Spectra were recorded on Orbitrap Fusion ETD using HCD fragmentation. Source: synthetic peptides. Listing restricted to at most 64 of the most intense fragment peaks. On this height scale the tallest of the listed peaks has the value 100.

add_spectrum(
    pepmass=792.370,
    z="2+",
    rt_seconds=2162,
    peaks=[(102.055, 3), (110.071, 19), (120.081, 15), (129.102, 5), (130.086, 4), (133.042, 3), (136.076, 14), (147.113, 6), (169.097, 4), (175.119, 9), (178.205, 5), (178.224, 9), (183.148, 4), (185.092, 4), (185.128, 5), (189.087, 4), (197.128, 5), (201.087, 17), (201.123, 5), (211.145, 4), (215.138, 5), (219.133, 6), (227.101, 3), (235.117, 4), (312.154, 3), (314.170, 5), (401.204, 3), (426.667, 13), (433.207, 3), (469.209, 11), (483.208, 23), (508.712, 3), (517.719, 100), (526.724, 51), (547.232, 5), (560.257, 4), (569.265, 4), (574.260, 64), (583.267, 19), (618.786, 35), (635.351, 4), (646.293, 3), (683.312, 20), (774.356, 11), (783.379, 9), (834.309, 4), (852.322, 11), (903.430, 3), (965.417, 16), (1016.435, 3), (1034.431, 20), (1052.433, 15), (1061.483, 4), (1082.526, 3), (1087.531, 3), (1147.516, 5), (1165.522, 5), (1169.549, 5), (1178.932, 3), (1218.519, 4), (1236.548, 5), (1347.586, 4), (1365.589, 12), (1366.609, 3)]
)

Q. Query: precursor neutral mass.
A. Subtract 1.00728 from the m/z and multiply the result by 2: 1582.725 Da.

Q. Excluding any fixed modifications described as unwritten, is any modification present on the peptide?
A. No modification to report.

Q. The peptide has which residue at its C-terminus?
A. Serine, symbol S.

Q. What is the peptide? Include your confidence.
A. HPSHDYDISLAELS (high, 99%)

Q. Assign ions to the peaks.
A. y2 = 219.133; b2 = 235.117; b7 = 852.322; b7++ = 426.667; b8 = 965.417; b8++ = 483.208; b9 = 1052.433; b9++ = 526.724; b10 = 1165.522; b10++ = 583.267; b11 = 1236.548; b11++ = 618.786; b12 = 1365.589; b12++ = 683.312; y2-H2O = 201.123; y4-H2O = 401.204; b7-H2O = 834.309; b9-H2O = 1034.431; b9-H2O++ = 517.719; b10-H2O = 1147.516; b12-H2O = 1347.586; precursor-H2O++ = 783.379; PS internal = 185.092; LA internal = 185.128; AE internal = 201.087; LAE internal = 314.170; Imm-E = 102.055; Imm-H = 110.071; Imm-Y = 136.076; b12 isotope = 1366.609